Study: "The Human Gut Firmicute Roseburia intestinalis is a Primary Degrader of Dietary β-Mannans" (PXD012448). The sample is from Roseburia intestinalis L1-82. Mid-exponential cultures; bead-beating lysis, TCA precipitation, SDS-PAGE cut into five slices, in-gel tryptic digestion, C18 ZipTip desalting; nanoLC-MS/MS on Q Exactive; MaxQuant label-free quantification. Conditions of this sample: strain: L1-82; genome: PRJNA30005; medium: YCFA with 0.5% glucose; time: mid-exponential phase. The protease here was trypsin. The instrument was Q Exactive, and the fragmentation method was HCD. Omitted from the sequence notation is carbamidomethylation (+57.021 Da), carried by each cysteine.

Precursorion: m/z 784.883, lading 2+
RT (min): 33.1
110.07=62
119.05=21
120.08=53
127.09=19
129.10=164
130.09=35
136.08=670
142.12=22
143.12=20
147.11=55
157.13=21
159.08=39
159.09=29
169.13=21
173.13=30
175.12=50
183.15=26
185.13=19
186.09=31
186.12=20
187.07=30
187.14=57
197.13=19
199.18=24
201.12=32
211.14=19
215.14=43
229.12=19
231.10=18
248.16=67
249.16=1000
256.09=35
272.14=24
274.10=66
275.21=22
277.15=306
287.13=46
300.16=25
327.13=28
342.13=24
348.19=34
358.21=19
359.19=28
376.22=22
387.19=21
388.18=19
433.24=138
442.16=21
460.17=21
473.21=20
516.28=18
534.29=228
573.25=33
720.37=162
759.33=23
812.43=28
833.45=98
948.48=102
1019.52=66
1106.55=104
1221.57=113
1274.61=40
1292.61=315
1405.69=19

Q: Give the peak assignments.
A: {"147.11": "y1", "248.16": "y2", "376.22": "y3", "433.24": "y4", "534.29": "y5", "720.37": "y6", "833.45": "y7", "948.48": "y8", "1019.52": "y9", "1106.55": "y10", "1221.57": "y11", "1292.61": "y12", "1405.69": "y13", "277.15": "b2", "348.19": "b3", "129.10": "y1-H2O", "130.09": "y1-NH3", "358.21": "y3-H2O", "359.19": "y3-NH3", "516.28": "y5-H2O", "1274.61": "y12-H2O", "249.16": "a2", "157.13": "int(IA-CO)", "159.08": "int(SA)", "185.13": "int(IA)", "186.09": "int(GQ)", "187.07": "int(AD)", "201.12": "int(DL-CO)", "229.12": "int(DL)", "256.09": "int(ADS-H2O)", "274.10": "int(ADS)", "287.13": "int(TGQ)", "300.16": "int(IAD)", "387.19": "int(IADS)", "388.18": "int(TGQT)", "473.21": "int(WTGQ)", "136.08": "immonium Y", "159.09": "immonium W"}

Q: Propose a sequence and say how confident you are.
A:
1. YIADSADLWTGQTK - confident, 99%

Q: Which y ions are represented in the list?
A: y1, y2, y3, y4, y5, y6, y7, y8, y9, y10, y11, y12 and y13.

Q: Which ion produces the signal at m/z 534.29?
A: The identity of the m/z 534.29 peak is y5: the last 5 residues (TGQTK), charge 1+.

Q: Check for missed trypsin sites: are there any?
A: No.